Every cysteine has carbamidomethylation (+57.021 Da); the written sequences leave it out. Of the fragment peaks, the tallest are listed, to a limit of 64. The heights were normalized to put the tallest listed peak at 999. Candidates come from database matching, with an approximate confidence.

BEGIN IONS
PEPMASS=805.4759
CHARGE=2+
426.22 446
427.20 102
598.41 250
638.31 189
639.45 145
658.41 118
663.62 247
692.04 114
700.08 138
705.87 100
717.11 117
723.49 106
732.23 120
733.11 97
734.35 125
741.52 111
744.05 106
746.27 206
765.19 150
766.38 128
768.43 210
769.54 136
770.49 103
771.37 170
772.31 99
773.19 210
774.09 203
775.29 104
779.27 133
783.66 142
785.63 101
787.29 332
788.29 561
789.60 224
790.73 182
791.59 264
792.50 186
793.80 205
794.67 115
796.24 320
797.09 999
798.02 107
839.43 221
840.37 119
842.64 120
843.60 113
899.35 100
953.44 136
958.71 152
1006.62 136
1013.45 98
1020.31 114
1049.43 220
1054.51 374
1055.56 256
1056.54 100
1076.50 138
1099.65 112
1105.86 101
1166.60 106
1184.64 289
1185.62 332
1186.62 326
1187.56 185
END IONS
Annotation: y(4) = 426.22, y(6) +TA = 598.41, y(8) +GL = 768.43, y(9) +A = 839.43, y(11) +FI = 1099.65, y(12) +S = 1186.62, y(15) 2+ +PVV = 741.52, b(6) = 658.41, b(7) +I = 771.37, b(12) = 1184.64, precursor-H2O 2+ = 796.24, y(4) 13C = 427.20, y(8) 13C = 769.54, b(7) 13C = 772.31, y(9) 13C = 840.37, y(12) 13C = 1187.56
Possible sequences:
* KPVVSFIAGLTAPPGR	99%
PTMs: none
Formula: C75H124N20O19
Calculated monoisotopic mass: 1608.9352 Da
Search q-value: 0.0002
Source protein: Succinate--CoA ligase [ADP-forming] subunit alpha, mitochondrial (KP509_03G102700, A0A8T2V9Z0)
Position in protein: 254-269
Species: Ceratopteris richardii

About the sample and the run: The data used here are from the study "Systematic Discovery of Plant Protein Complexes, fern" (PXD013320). The specimen is from Ceratopteris richardii. Experimental condition: run type: fraction series; material: frond extract; extract: native extract, size exclusion chromatography. The proteins had been digested by trypsin. The mass spectrometer used for acquisition was Orbitrap Fusion. Fragments were measured at unit resolution, so match them within 0.5 m/z.